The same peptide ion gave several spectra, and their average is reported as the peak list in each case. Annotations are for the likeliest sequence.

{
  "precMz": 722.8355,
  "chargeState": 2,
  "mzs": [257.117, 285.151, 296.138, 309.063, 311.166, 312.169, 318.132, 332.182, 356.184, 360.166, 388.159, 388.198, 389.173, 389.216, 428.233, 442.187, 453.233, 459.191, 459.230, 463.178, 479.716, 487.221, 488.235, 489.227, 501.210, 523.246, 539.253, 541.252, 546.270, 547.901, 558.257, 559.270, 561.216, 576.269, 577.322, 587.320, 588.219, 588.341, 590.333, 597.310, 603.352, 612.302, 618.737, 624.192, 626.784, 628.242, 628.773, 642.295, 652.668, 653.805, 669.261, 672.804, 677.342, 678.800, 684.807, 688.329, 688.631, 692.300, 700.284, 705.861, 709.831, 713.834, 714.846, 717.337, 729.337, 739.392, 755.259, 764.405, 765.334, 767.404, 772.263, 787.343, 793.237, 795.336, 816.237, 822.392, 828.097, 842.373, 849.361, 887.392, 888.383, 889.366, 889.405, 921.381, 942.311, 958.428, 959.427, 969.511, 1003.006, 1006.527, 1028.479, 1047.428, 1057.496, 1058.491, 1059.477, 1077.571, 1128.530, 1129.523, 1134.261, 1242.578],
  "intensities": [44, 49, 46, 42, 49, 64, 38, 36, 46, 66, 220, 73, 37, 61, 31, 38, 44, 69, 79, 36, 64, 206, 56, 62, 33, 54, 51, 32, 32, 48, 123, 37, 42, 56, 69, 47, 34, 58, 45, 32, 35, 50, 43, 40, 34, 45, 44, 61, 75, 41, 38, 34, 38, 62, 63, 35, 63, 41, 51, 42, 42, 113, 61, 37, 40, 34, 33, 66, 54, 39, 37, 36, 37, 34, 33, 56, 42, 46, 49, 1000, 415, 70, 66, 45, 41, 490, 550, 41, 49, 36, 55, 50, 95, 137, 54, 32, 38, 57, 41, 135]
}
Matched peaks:
546.270  y4
887.392  y7
958.428  y8
479.716  y8^2
1057.496  y9
1128.530  y10
1242.578  y12
388.159  b5
487.221  b6
558.257  b7
678.800  y13-17^2
360.166  a5
459.230  a6
713.834  prec-18^2
285.151  int. GGAV
559.270  b7+i
888.383  y7+i
959.427  y8+i
Peptide call: AMGGAVAPEDWQGR (strong)
Modified residues: none | Molecular formula: C61H93N19O20S | Monoisotopic mass: 1443.6565 Da | Matched intensity: 49%

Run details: The specimen is from Zea mays. Fragmentation type: CID.